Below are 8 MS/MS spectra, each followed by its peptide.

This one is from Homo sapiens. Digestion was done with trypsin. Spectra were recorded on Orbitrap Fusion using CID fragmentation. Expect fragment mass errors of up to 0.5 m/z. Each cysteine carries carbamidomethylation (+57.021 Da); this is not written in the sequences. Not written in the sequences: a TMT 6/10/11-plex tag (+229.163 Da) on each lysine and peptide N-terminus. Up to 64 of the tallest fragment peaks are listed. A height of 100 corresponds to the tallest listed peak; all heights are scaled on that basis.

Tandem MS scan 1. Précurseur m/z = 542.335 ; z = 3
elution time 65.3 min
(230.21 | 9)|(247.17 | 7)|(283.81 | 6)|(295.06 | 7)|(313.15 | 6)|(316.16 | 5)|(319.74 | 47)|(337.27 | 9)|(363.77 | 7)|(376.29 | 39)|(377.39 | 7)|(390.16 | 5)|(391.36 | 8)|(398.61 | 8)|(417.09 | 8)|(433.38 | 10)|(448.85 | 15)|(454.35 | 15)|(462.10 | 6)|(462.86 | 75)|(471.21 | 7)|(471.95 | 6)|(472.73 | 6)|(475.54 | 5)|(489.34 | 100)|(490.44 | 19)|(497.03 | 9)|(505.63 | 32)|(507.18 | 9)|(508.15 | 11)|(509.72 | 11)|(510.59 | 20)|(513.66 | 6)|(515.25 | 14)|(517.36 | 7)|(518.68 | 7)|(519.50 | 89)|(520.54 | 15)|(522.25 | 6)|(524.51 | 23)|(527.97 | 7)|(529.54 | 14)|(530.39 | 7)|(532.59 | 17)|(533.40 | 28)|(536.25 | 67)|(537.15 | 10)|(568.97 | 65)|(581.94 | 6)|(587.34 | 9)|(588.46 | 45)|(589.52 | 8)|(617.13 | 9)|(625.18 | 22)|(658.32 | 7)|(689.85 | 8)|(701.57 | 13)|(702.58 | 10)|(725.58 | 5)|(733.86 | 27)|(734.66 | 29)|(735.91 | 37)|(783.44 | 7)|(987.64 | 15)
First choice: RHDSAQLVLK - firm, 99%
Formula: C66[13C]8H127N19[15N]2O19
Bonds covered: 5 of 9
Fragment assignments:
(230.21 | 9) "n/a"|(247.17 | 7) "n/a"|(283.81 | 6) "n/a"|(295.06 | 7) "n/a"|(313.15 | 6) "n/a"|(316.16 | 5) "n/a"|(319.74 | 47) "b3++"|(337.27 | 9) "n/a"|(363.77 | 7) "n/a"|(376.29 | 39) "y1"|(377.39 | 7) "y1 isotope"|(390.16 | 5) "n/a"|(391.36 | 8) "n/a"|(398.61 | 8) "n/a"|(417.09 | 8) "n/a"|(433.38 | 10) "n/a"|(448.85 | 15) "n/a"|(454.35 | 15) "n/a"|(462.10 | 6) "n/a"|(462.86 | 75) "b6++"|(471.21 | 7) "n/a"|(471.95 | 6) "n/a"|(472.73 | 6) "n/a"|(475.54 | 5) "n/a"|(489.34 | 100) "y2"|(490.44 | 19) "y2 isotope"|(497.03 | 9) "n/a"|(505.63 | 32) "n/a"|(507.18 | 9) "n/a"|(508.15 | 11) "n/a"|(509.72 | 11) "n/a"|(510.59 | 20) "n/a"|(513.66 | 6) "n/a"|(515.25 | 14) "n/a"|(517.36 | 7) "n/a"|(518.68 | 7) "n/a"|(519.50 | 89) "b7++"|(520.54 | 15) "n/a"|(522.25 | 6) "n/a"|(524.51 | 23) "n/a"|(527.97 | 7) "n/a"|(529.54 | 14) "n/a"|(530.39 | 7) "n/a"|(532.59 | 17) "n/a"|(533.40 | 28) "n/a"|(536.25 | 67) "precursor-H2O+++"|(537.15 | 10) "n/a"|(568.97 | 65) "b8++"|(581.94 | 6) "n/a"|(587.34 | 9) "n/a"|(588.46 | 45) "y3"|(589.52 | 8) "y3 isotope"|(617.13 | 9) "n/a"|(625.18 | 22) "n/a"|(658.32 | 7) "n/a"|(689.85 | 8) "n/a"|(701.57 | 13) "y4"|(702.58 | 10) "n/a"|(725.58 | 5) "n/a"|(733.86 | 27) "n/a"|(734.66 | 29) "n/a"|(735.91 | 37) "n/a"|(783.44 | 7) "n/a"|(987.64 | 15) "y7"

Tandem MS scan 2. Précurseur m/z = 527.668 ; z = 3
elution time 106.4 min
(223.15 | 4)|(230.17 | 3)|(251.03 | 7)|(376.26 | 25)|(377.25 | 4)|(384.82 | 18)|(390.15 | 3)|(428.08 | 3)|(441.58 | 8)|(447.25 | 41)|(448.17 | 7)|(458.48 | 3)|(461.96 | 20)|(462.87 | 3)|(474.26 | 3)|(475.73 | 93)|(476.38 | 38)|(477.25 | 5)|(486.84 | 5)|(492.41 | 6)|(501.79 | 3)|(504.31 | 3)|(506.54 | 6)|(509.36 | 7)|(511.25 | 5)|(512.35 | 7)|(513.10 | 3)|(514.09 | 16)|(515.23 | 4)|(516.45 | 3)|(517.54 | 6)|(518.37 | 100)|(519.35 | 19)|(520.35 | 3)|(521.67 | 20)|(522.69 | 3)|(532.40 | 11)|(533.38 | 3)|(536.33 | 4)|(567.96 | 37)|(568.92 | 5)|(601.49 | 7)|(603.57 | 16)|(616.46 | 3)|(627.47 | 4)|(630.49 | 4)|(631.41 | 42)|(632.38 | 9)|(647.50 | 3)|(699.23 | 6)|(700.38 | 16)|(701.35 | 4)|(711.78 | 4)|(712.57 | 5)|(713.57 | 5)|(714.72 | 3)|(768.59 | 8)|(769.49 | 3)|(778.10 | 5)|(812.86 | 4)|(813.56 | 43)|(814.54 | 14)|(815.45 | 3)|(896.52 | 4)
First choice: LGNSVLHLAAK - firm, 99%
Formula: C66[13C]8H127N17[15N]2O18
Bonds covered: 6 of 10
Fragment assignments:
(223.15 | 4) "n/a"|(230.17 | 3) "n/a"|(251.03 | 7) "n/a"|(376.26 | 25) "y1"|(377.25 | 4) "y1 isotope"|(384.82 | 18) "y5++"|(390.15 | 3) "n/a"|(428.08 | 3) "n/a"|(441.58 | 8) "n/a"|(447.25 | 41) "y2"|(448.17 | 7) "y2 isotope"|(458.48 | 3) "n/a"|(461.96 | 20) "n/a"|(462.87 | 3) "n/a"|(474.26 | 3) "n/a"|(475.73 | 93) "b7++"|(476.38 | 38) "n/a"|(477.25 | 5) "n/a"|(486.84 | 5) "n/a"|(492.41 | 6) "n/a"|(501.79 | 3) "n/a"|(504.31 | 3) "n/a"|(506.54 | 6) "n/a"|(509.36 | 7) "n/a"|(511.25 | 5) "n/a"|(512.35 | 7) "n/a"|(513.10 | 3) "n/a"|(514.09 | 16) "n/a"|(515.23 | 4) "n/a"|(516.45 | 3) "n/a"|(517.54 | 6) "n/a"|(518.37 | 100) "y3"|(519.35 | 19) "y3 isotope"|(520.35 | 3) "n/a"|(521.67 | 20) "precursor-H2O+++"|(522.69 | 3) "n/a"|(532.40 | 11) "b8++"|(533.38 | 3) "n/a"|(536.33 | 4) "n/a"|(567.96 | 37) "b9++"|(568.92 | 5) "n/a"|(601.49 | 7) "n/a"|(603.57 | 16) "b10++"|(616.46 | 3) "n/a"|(627.47 | 4) "n/a"|(630.49 | 4) "n/a"|(631.41 | 42) "y4"|(632.38 | 9) "y4 isotope"|(647.50 | 3) "n/a"|(699.23 | 6) "n/a"|(700.38 | 16) "b5"|(701.35 | 4) "b5 isotope"|(711.78 | 4) "n/a"|(712.57 | 5) "n/a"|(713.57 | 5) "n/a"|(714.72 | 3) "n/a"|(768.59 | 8) "n/a"|(769.49 | 3) "n/a"|(778.10 | 5) "n/a"|(812.86 | 4) "n/a"|(813.56 | 43) "b6"|(814.54 | 14) "b6 isotope"|(815.45 | 3) "n/a"|(896.52 | 4) "n/a"

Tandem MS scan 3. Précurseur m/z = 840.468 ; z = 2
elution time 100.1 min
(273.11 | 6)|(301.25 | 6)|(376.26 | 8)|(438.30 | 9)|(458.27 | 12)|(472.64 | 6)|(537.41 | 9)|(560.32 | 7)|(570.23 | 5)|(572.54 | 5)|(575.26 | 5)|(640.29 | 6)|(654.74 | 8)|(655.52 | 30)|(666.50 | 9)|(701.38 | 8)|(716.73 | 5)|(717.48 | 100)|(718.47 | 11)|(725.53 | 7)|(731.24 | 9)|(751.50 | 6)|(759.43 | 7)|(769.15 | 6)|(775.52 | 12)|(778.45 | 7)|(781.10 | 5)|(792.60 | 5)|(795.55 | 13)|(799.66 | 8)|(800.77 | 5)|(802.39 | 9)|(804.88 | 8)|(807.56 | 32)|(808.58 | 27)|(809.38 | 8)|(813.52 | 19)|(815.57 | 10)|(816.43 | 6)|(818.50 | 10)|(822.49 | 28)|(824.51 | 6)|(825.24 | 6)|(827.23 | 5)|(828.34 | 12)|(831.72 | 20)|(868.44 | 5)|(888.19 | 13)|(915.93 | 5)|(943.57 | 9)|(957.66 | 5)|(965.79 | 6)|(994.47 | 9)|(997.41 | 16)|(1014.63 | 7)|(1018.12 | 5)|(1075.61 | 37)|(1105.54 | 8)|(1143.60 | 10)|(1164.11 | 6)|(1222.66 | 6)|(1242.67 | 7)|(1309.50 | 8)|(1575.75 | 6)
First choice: AHVEGDGVVEGIIR - firm, 99%
Formula: C70[13C]4H123N20[15N]O23
Bonds covered: 7 of 13
Fragment assignments:
(273.11 | 6) "a1"|(301.25 | 6) "b1"|(376.26 | 8) "n/a"|(438.30 | 9) "b2"|(458.27 | 12) "y4"|(472.64 | 6) "n/a"|(537.41 | 9) "b3"|(560.32 | 7) "n/a"|(570.23 | 5) "y5-NH3"|(572.54 | 5) "y11++"|(575.26 | 5) "n/a"|(640.29 | 6) "n/a"|(654.74 | 8) "n/a"|(655.52 | 30) "n/a"|(666.50 | 9) "b4"|(701.38 | 8) "n/a"|(716.73 | 5) "n/a"|(717.48 | 100) "n/a"|(718.47 | 11) "n/a"|(725.53 | 7) "n/a"|(731.24 | 9) "n/a"|(751.50 | 6) "n/a"|(759.43 | 7) "n/a"|(769.15 | 6) "n/a"|(775.52 | 12) "n/a"|(778.45 | 7) "n/a"|(781.10 | 5) "n/a"|(792.60 | 5) "n/a"|(795.55 | 13) "n/a"|(799.66 | 8) "n/a"|(800.77 | 5) "n/a"|(802.39 | 9) "n/a"|(804.88 | 8) "n/a"|(807.56 | 32) "n/a"|(808.58 | 27) "n/a"|(809.38 | 8) "n/a"|(813.52 | 19) "n/a"|(815.57 | 10) "n/a"|(816.43 | 6) "n/a"|(818.50 | 10) "n/a"|(822.49 | 28) "n/a"|(824.51 | 6) "y8-H2O"|(825.24 | 6) "n/a"|(827.23 | 5) "n/a"|(828.34 | 12) "n/a"|(831.72 | 20) "precursor-H2O++"|(868.44 | 5) "n/a"|(888.19 | 13) "n/a"|(915.93 | 5) "n/a"|(943.57 | 9) "n/a"|(957.66 | 5) "y9"|(965.79 | 6) "n/a"|(994.47 | 9) "b8"|(997.41 | 16) "y10-NH3"|(1014.63 | 7) "y10"|(1018.12 | 5) "n/a"|(1075.61 | 37) "b9-H2O"|(1105.54 | 8) "n/a"|(1143.60 | 10) "y11"|(1164.11 | 6) "n/a"|(1222.66 | 6) "b10"|(1242.67 | 7) "y12"|(1309.50 | 8) "n/a"|(1575.75 | 6) "n/a"

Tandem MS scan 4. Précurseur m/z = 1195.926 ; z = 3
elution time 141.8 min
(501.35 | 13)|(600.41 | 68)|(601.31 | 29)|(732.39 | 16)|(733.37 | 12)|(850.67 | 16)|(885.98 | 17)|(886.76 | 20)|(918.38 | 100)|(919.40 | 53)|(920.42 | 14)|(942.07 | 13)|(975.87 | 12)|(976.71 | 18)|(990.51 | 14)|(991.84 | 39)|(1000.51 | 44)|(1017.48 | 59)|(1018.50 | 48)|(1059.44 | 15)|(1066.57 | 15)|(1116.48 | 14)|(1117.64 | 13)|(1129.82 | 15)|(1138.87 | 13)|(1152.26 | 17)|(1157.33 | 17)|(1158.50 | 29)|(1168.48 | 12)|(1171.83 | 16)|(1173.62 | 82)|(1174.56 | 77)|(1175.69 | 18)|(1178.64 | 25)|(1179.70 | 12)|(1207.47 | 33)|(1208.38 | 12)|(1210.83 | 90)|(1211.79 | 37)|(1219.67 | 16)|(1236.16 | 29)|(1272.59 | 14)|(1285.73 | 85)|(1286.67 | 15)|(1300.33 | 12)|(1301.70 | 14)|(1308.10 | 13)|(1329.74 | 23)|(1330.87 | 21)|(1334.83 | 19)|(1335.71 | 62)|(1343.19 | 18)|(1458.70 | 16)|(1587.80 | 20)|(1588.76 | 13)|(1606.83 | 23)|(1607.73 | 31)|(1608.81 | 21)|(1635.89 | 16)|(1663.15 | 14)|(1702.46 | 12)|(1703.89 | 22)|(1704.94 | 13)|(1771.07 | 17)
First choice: VTAVPVSAADSTEELAEVEEGVGVVGEDNDAAAR - good, 90%
Formula: C147[13C]4H246N39[15N]O60
Bonds covered: 14 of 33
Fragment assignments:
(501.35 | 13) "b3"|(600.41 | 68) "b4"|(601.31 | 29) "b4 isotope"|(732.39 | 16) "y7"|(733.37 | 12) "n/a"|(850.67 | 16) "b15++"|(885.98 | 17) "n/a"|(886.76 | 20) "n/a"|(918.38 | 100) "y9"|(919.40 | 53) "y9 isotope"|(920.42 | 14) "n/a"|(942.07 | 13) "n/a"|(975.87 | 12) "n/a"|(976.71 | 18) "n/a"|(990.51 | 14) "n/a"|(991.84 | 39) "n/a"|(1000.51 | 44) "y20++ or b18++"|(1017.48 | 59) "y10"|(1018.50 | 48) "y10 isotope"|(1059.44 | 15) "n/a"|(1066.57 | 15) "n/a"|(1116.48 | 14) "y11"|(1117.64 | 13) "n/a"|(1129.82 | 15) "y22++"|(1138.87 | 13) "n/a"|(1152.26 | 17) "n/a"|(1157.33 | 17) "n/a"|(1158.50 | 29) "n/a"|(1168.48 | 12) "n/a"|(1171.83 | 16) "n/a"|(1173.62 | 82) "y12"|(1174.56 | 77) "n/a"|(1175.69 | 18) "n/a"|(1178.64 | 25) "n/a"|(1179.70 | 12) "n/a"|(1207.47 | 33) "b22++"|(1208.38 | 12) "n/a"|(1210.83 | 90) "n/a"|(1211.79 | 37) "n/a"|(1219.67 | 16) "n/a"|(1236.16 | 29) "n/a"|(1272.59 | 14) "y13"|(1285.73 | 85) "n/a"|(1286.67 | 15) "n/a"|(1300.33 | 12) "n/a"|(1301.70 | 14) "n/a"|(1308.10 | 13) "n/a"|(1329.74 | 23) "y14"|(1330.87 | 21) "y14 isotope"|(1334.83 | 19) "b25++"|(1335.71 | 62) "n/a"|(1343.19 | 18) "y27-H2O++"|(1458.70 | 16) "y15"|(1587.80 | 20) "y16"|(1588.76 | 13) "y16 isotope"|(1606.83 | 23) "n/a"|(1607.73 | 31) "n/a"|(1608.81 | 21) "n/a"|(1635.89 | 16) "n/a"|(1663.15 | 14) "n/a"|(1702.46 | 12) "n/a"|(1703.89 | 22) "n/a"|(1704.94 | 13) "n/a"|(1771.07 | 17) "b16"

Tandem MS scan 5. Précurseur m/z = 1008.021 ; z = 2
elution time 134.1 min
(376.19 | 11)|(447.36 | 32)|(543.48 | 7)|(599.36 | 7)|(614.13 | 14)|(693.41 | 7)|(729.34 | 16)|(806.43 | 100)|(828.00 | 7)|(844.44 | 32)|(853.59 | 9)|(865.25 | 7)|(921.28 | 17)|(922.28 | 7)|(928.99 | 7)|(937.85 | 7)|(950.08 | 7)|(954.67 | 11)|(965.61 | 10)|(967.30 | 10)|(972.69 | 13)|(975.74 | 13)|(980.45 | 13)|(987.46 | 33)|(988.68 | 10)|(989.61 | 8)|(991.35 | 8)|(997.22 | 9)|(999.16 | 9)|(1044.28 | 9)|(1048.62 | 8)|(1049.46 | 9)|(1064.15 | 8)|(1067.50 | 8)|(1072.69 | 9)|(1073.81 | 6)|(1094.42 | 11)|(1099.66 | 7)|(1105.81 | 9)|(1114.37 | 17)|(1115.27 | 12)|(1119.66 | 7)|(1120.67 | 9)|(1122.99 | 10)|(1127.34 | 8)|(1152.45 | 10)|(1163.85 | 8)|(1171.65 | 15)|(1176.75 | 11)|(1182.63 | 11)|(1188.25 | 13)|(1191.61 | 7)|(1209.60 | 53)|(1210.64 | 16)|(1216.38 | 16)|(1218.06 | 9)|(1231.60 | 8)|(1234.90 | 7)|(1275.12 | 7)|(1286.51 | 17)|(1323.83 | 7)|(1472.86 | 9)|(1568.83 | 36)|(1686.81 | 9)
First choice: VTIADDYSDPFDAK - firm, 99%
Formula: C85[13C]8H141N17[15N]2O30
Bonds covered: 9 of 13
Fragment assignments:
(376.19 | 11) "y1"|(447.36 | 32) "y2"|(543.48 | 7) "b3"|(599.36 | 7) "n/a"|(614.13 | 14) "b4"|(693.41 | 7) "n/a"|(729.34 | 16) "b5"|(806.43 | 100) "y5"|(828.00 | 7) "n/a"|(844.44 | 32) "b6"|(853.59 | 9) "n/a"|(865.25 | 7) "n/a"|(921.28 | 17) "y6"|(922.28 | 7) "y6 isotope"|(928.99 | 7) "n/a"|(937.85 | 7) "n/a"|(950.08 | 7) "n/a"|(954.67 | 11) "n/a"|(965.61 | 10) "n/a"|(967.30 | 10) "n/a"|(972.69 | 13) "n/a"|(975.74 | 13) "n/a"|(980.45 | 13) "n/a"|(987.46 | 33) "n/a"|(988.68 | 10) "n/a"|(989.61 | 8) "n/a"|(991.35 | 8) "y7-NH3"|(997.22 | 9) "n/a"|(999.16 | 9) "precursor-H2O++"|(1044.28 | 9) "n/a"|(1048.62 | 8) "n/a"|(1049.46 | 9) "n/a"|(1064.15 | 8) "n/a"|(1067.50 | 8) "n/a"|(1072.69 | 9) "n/a"|(1073.81 | 6) "n/a"|(1094.42 | 11) "b8"|(1099.66 | 7) "n/a"|(1105.81 | 9) "n/a"|(1114.37 | 17) "n/a"|(1115.27 | 12) "n/a"|(1119.66 | 7) "n/a"|(1120.67 | 9) "n/a"|(1122.99 | 10) "n/a"|(1127.34 | 8) "n/a"|(1152.45 | 10) "n/a"|(1163.85 | 8) "n/a"|(1171.65 | 15) "y8"|(1176.75 | 11) "n/a"|(1182.63 | 11) "n/a"|(1188.25 | 13) "n/a"|(1191.61 | 7) "b9-H2O"|(1209.60 | 53) "b9"|(1210.64 | 16) "b9 isotope"|(1216.38 | 16) "n/a"|(1218.06 | 9) "n/a"|(1231.60 | 8) "n/a"|(1234.90 | 7) "n/a"|(1275.12 | 7) "n/a"|(1286.51 | 17) "y9"|(1323.83 | 7) "n/a"|(1472.86 | 9) "y11"|(1568.83 | 36) "b12"|(1686.81 | 9) "y13"

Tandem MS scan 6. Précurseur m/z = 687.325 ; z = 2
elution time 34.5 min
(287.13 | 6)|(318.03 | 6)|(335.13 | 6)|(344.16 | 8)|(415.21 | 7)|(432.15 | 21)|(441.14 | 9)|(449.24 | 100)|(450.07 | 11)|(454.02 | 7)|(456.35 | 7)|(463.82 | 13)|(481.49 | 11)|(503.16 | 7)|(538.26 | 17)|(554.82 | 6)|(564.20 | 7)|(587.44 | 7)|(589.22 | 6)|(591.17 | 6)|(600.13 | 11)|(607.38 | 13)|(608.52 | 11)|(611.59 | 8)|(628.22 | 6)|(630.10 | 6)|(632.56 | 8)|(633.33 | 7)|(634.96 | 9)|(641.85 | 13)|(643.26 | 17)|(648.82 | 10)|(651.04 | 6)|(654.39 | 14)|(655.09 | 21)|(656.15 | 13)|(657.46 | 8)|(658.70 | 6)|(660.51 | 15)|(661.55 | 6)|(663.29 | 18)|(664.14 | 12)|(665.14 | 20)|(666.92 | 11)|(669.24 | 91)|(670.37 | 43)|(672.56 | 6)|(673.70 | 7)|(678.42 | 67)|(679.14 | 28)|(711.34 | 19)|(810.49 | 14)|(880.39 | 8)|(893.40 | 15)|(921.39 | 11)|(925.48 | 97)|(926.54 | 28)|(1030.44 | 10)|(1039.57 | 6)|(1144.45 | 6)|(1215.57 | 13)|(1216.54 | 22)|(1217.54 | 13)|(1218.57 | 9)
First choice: GGHTEVDNCR - firm, 99%
Formula: C51[13C]4H89N18[15N]O20S
Bonds covered: 7 of 9
Fragment assignments:
(287.13 | 6) "b1"|(318.03 | 6) "n/a"|(335.13 | 6) "y2"|(344.16 | 8) "b2"|(415.21 | 7) "n/a"|(432.15 | 21) "y3-NH3"|(441.14 | 9) "n/a"|(449.24 | 100) "y3"|(450.07 | 11) "y3 isotope"|(454.02 | 7) "n/a"|(456.35 | 7) "n/a"|(463.82 | 13) "n/a"|(481.49 | 11) "n/a"|(503.16 | 7) "n/a"|(538.26 | 17) "n/a"|(554.82 | 6) "n/a"|(564.20 | 7) "y4"|(587.44 | 7) "n/a"|(589.22 | 6) "n/a"|(591.17 | 6) "n/a"|(600.13 | 11) "n/a"|(607.38 | 13) "n/a"|(608.52 | 11) "n/a"|(611.59 | 8) "n/a"|(628.22 | 6) "n/a"|(630.10 | 6) "n/a"|(632.56 | 8) "n/a"|(633.33 | 7) "n/a"|(634.96 | 9) "n/a"|(641.85 | 13) "n/a"|(643.26 | 17) "n/a"|(648.82 | 10) "n/a"|(651.04 | 6) "n/a"|(654.39 | 14) "n/a"|(655.09 | 21) "n/a"|(656.15 | 13) "n/a"|(657.46 | 8) "n/a"|(658.70 | 6) "n/a"|(660.51 | 15) "n/a"|(661.55 | 6) "n/a"|(663.29 | 18) "y5"|(664.14 | 12) "n/a"|(665.14 | 20) "n/a"|(666.92 | 11) "n/a"|(669.24 | 91) "n/a"|(670.37 | 43) "n/a"|(672.56 | 6) "n/a"|(673.70 | 7) "n/a"|(678.42 | 67) "precursor-H2O++"|(679.14 | 28) "n/a"|(711.34 | 19) "b5"|(810.49 | 14) "b6"|(880.39 | 8) "n/a"|(893.40 | 15) "y7"|(921.39 | 11) "n/a"|(925.48 | 97) "b7"|(926.54 | 28) "b7 isotope"|(1030.44 | 10) "y8"|(1039.57 | 6) "b8"|(1144.45 | 6) "n/a"|(1215.57 | 13) "n/a"|(1216.54 | 22) "n/a"|(1217.54 | 13) "n/a"|(1218.57 | 9) "n/a"

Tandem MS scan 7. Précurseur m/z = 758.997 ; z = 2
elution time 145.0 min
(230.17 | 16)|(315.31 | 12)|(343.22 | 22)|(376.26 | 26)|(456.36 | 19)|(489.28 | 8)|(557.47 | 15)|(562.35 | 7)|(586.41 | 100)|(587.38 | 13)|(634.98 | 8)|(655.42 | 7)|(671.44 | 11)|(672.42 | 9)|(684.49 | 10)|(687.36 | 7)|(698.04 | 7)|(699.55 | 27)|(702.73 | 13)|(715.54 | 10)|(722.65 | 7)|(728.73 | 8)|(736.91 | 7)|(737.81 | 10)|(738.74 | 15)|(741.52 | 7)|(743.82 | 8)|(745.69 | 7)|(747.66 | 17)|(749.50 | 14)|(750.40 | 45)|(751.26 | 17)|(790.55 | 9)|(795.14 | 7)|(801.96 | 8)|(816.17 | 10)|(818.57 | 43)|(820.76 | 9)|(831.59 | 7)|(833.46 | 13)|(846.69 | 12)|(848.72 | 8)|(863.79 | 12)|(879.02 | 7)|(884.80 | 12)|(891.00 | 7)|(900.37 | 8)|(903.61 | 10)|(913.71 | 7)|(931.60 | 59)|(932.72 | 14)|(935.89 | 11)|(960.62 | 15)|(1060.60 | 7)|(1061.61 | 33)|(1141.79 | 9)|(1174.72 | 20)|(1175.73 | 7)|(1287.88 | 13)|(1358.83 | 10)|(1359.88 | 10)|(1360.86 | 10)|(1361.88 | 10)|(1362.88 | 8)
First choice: LLTNFLPLK - firm, 99%
Formula: C68[13C]8H127N13[15N]2O16
Bonds covered: 8 of 8
Fragment assignments:
(230.17 | 16) "n/a"|(315.31 | 12) "a1"|(343.22 | 22) "b1"|(376.26 | 26) "y1"|(456.36 | 19) "b2"|(489.28 | 8) "y2"|(557.47 | 15) "b3"|(562.35 | 7) "n/a"|(586.41 | 100) "y3"|(587.38 | 13) "y3 isotope"|(634.98 | 8) "n/a"|(655.42 | 7) "n/a"|(671.44 | 11) "b4"|(672.42 | 9) "n/a"|(684.49 | 10) "n/a"|(687.36 | 7) "n/a"|(698.04 | 7) "n/a"|(699.55 | 27) "y4"|(702.73 | 13) "n/a"|(715.54 | 10) "n/a"|(722.65 | 7) "n/a"|(728.73 | 8) "n/a"|(736.91 | 7) "n/a"|(737.81 | 10) "n/a"|(738.74 | 15) "n/a"|(741.52 | 7) "n/a"|(743.82 | 8) "n/a"|(745.69 | 7) "n/a"|(747.66 | 17) "n/a"|(749.50 | 14) "n/a"|(750.40 | 45) "precursor-H2O++"|(751.26 | 17) "n/a"|(790.55 | 9) "a5"|(795.14 | 7) "n/a"|(801.96 | 8) "n/a"|(816.17 | 10) "n/a"|(818.57 | 43) "b5"|(820.76 | 9) "n/a"|(831.59 | 7) "n/a"|(833.46 | 13) "n/a"|(846.69 | 12) "y5"|(848.72 | 8) "n/a"|(863.79 | 12) "n/a"|(879.02 | 7) "n/a"|(884.80 | 12) "n/a"|(891.00 | 7) "n/a"|(900.37 | 8) "n/a"|(903.61 | 10) "a6"|(913.71 | 7) "b6-H2O"|(931.60 | 59) "b6"|(932.72 | 14) "b6 isotope"|(935.89 | 11) "n/a"|(960.62 | 15) "y6"|(1060.60 | 7) "n/a"|(1061.61 | 33) "y7"|(1141.79 | 9) "b8"|(1174.72 | 20) "y8"|(1175.73 | 7) "y8 isotope"|(1287.88 | 13) "n/a"|(1358.83 | 10) "n/a"|(1359.88 | 10) "n/a"|(1360.86 | 10) "n/a"|(1361.88 | 10) "n/a"|(1362.88 | 8) "n/a"

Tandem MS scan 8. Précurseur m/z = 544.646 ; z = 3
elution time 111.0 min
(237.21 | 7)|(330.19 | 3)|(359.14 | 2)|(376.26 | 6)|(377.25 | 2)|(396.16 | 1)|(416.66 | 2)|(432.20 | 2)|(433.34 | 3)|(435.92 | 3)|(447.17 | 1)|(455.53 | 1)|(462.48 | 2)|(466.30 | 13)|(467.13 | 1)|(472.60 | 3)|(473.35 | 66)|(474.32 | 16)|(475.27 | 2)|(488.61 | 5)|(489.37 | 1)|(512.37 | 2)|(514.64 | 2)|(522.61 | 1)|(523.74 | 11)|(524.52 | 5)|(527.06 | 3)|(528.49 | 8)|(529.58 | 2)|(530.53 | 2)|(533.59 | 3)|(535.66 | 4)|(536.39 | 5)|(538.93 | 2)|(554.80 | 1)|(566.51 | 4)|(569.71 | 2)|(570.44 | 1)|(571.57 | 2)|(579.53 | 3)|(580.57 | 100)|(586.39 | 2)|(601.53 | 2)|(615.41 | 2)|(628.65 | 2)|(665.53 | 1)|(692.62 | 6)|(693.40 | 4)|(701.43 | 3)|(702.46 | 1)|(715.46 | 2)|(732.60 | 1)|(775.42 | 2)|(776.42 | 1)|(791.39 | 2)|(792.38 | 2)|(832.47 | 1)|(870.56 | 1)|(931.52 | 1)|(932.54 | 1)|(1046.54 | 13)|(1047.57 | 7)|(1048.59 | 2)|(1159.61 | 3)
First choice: SDITEGVDIPK - firm, 99%
Formula: C66[13C]8H124N14[15N]2O24
Bonds covered: 6 of 10
Fragment assignments:
(237.21 | 7) "y2++"|(330.19 | 3) "n/a"|(359.14 | 2) "n/a"|(376.26 | 6) "y1"|(377.25 | 2) "y1 isotope"|(396.16 | 1) "n/a"|(416.66 | 2) "b6++"|(432.20 | 2) "n/a"|(433.34 | 3) "n/a"|(435.92 | 3) "n/a"|(447.17 | 1) "n/a"|(455.53 | 1) "n/a"|(462.48 | 2) "n/a"|(466.30 | 13) "b7++"|(467.13 | 1) "n/a"|(472.60 | 3) "n/a"|(473.35 | 66) "y2"|(474.32 | 16) "y2 isotope"|(475.27 | 2) "n/a"|(488.61 | 5) "n/a"|(489.37 | 1) "n/a"|(512.37 | 2) "n/a"|(514.64 | 2) "n/a"|(522.61 | 1) "n/a"|(523.74 | 11) "b8++"|(524.52 | 5) "n/a"|(527.06 | 3) "n/a"|(528.49 | 8) "n/a"|(529.58 | 2) "n/a"|(530.53 | 2) "n/a"|(533.59 | 3) "n/a"|(535.66 | 4) "n/a"|(536.39 | 5) "n/a"|(538.93 | 2) "n/a"|(554.80 | 1) "n/a"|(566.51 | 4) "n/a"|(569.71 | 2) "n/a"|(570.44 | 1) "n/a"|(571.57 | 2) "n/a"|(579.53 | 3) "n/a"|(580.57 | 100) "b9++"|(586.39 | 2) "n/a"|(601.53 | 2) "n/a"|(615.41 | 2) "n/a"|(628.65 | 2) "n/a"|(665.53 | 1) "n/a"|(692.62 | 6) "n/a"|(693.40 | 4) "n/a"|(701.43 | 3) "y4"|(702.46 | 1) "y4 isotope"|(715.46 | 2) "n/a"|(732.60 | 1) "n/a"|(775.42 | 2) "b5"|(776.42 | 1) "b5 isotope"|(791.39 | 2) "n/a"|(792.38 | 2) "n/a"|(832.47 | 1) "b6"|(870.56 | 1) "n/a"|(931.52 | 1) "b7"|(932.54 | 1) "n/a"|(1046.54 | 13) "b8"|(1047.57 | 7) "b8 isotope"|(1048.59 | 2) "n/a"|(1159.61 | 3) "b9"